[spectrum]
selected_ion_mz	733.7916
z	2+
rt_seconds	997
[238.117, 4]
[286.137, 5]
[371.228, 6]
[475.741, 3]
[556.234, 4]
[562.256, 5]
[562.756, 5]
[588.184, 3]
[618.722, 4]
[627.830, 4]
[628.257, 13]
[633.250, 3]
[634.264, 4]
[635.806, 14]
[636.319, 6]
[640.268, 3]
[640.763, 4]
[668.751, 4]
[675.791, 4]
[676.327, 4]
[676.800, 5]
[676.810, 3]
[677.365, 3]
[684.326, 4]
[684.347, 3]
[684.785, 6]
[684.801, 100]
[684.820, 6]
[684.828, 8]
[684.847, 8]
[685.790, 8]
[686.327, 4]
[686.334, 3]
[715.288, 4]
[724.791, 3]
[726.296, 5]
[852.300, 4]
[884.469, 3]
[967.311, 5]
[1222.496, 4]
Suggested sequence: IKEES(+79.97)EDS(+79.97)LEK (confidence 99%)
Elemental formula: C54H93N13O30P2; Precursor mass error: +4.1 ppm; Bond coverage: 3 of 10; From protein: Teashirt homolog 1 (TSHZ1, Q6ZSZ6); Residues: 516-526; Species: Homo sapiens; Observed mass: 1465.569 Da
Peaks accounted for:
  371.228 b3
  556.234 y4
  628.257 y10-H3PO4 2+
  684.801 parent-H3PO4 2+
  724.791 parent-H2O 2+
  967.311 y7
  1222.496 b10-H3PO4

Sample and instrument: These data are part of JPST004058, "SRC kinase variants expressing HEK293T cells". Sample species: Homo sapiens. The sample: strain: HEK293T; material: cell lysate; extract: TiO2 phosphopeptide enrichment. Proteins were cut into peptides with trypsin.